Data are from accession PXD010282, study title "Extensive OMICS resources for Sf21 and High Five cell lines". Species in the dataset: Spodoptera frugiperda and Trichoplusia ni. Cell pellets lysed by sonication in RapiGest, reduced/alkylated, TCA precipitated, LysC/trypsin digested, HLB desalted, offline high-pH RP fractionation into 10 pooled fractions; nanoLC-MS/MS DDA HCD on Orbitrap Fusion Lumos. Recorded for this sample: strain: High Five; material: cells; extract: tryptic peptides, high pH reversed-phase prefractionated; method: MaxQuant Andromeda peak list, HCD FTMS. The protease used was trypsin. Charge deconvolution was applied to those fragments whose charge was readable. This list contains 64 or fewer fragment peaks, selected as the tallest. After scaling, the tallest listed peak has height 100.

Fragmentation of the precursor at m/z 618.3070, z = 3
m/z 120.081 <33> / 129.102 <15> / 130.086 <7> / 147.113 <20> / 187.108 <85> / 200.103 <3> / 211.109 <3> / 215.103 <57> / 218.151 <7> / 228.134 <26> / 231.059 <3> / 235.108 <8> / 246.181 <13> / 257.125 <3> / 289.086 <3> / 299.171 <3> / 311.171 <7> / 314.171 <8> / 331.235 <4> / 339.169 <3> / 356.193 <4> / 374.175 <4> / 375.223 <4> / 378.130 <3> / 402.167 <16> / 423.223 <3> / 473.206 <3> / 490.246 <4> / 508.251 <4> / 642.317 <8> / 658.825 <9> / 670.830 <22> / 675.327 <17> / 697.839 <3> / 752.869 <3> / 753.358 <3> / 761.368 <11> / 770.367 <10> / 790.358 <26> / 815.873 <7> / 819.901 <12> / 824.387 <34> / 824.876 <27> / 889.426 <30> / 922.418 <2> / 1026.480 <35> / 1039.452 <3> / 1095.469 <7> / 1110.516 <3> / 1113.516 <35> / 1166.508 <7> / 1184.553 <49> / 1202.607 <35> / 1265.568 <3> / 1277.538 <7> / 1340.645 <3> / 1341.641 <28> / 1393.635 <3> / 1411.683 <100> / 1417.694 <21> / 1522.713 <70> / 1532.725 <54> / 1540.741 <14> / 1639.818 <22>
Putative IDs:
1) DVVQAGVASHVDGQDEVK (99%)
Chemical formula: C77H125N23O30; Share of listed intensity explained: 63%; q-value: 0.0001
Marked peaks: 147.113: y1+; 246.181: y2+; 375.223: y3+; 490.246: y4+; 675.327: y6+; 790.358: y7+; 889.426: y8+; 1026.480: y9+; 1113.516: y10+; 1184.553: y11+; 642.317: y12++; 1340.645: y13+; 670.830: y13++; 1411.683: y14+; 770.367: y15++; 819.901: y16++; 215.103: b2+; 314.171: b3+; 129.102: y1-H2O+; 130.086: y1-NH3+; 697.839: y14-NH3++; 1522.713: y15-NH3+; 761.368: y15-H2O++; 187.108: a2+; 200.103: internal-QA; 228.134: internal-VQ; 257.125: internal-QAG; 299.171: internal-VQA; 356.193: internal-VQAG